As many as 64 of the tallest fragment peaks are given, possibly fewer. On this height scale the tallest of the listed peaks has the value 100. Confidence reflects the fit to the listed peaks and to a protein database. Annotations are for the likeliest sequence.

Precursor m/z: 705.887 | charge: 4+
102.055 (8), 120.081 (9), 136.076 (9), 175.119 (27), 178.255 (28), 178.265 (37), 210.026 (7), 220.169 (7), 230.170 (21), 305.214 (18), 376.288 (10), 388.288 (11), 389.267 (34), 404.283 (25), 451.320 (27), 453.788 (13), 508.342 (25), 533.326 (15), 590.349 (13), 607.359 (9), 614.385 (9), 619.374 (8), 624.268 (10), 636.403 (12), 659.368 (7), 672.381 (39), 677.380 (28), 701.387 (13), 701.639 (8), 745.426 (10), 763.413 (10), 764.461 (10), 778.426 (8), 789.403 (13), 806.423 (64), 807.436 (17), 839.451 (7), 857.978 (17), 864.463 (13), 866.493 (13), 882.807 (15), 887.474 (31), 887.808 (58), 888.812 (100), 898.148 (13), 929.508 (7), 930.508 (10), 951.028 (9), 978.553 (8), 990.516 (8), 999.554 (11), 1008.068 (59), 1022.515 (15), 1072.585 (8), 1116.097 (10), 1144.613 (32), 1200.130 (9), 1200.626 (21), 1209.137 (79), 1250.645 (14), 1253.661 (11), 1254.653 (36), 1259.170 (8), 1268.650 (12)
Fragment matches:
y1 +R: 175.119
y4²⁺ +VAK(+304.21): 389.267
y5²⁺ +E: 453.788
y11²⁺: 866.493
y14²⁺ +PSV: 1008.068
y14³⁺: 672.381
y15²⁺ +E: 1072.585
y16²⁺ +S: 1116.097
y17²⁺ +G: 1144.613
y17³⁺: 763.413
y18²⁺ +E: 1209.137
b1 +(+304.21)-V: 404.283
b2 +E: 533.326
b3 +G: 590.349
b4 +S: 677.380
b5 +E: 806.423
b7 +PS: 990.516
b15²⁺: 1022.515
b18³⁺ +VAK(+304.21): 882.807
y11-NH3²⁺: 857.978
y13-NH3²⁺: 951.028
y14-NH3²⁺: 999.554
y18-H2O²⁺: 1200.130
y18-NH3²⁺: 1200.626
b4-H2O: 659.368
a1: 376.288
a5: 778.426
parent-H2O⁴⁺: 701.387
parent-NH3⁴⁺: 701.639
immonium E: 102.055
immonium Y: 136.076
cleaved tag: 305.214
Match: (+304.21)-VEGSEPSVTYYRLEEVAK(+304.21)R - 0.90
Modified residues: a TMTpro tag on the N-terminus and a TMTpro tag on K18 | Chemical formula: C113[13C]14H204N28[15N]4O39 | Explained intensity: 52% | Bonds covered: 10 of 18 | Protein match: Cytochrome b5 type B (Cyb5b, Q9CQX2) | Protein positions: 13-31 | Protein's organism: Mus musculus

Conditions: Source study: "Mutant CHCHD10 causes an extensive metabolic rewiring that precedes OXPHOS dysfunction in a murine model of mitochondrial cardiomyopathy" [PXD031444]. The sample under study is from Mus musculus. Recorded for this sample: material: heart. Digestion: trypsin. The fragmentation method was HCD, and the measurements were made on Orbitrap Fusion Lumos.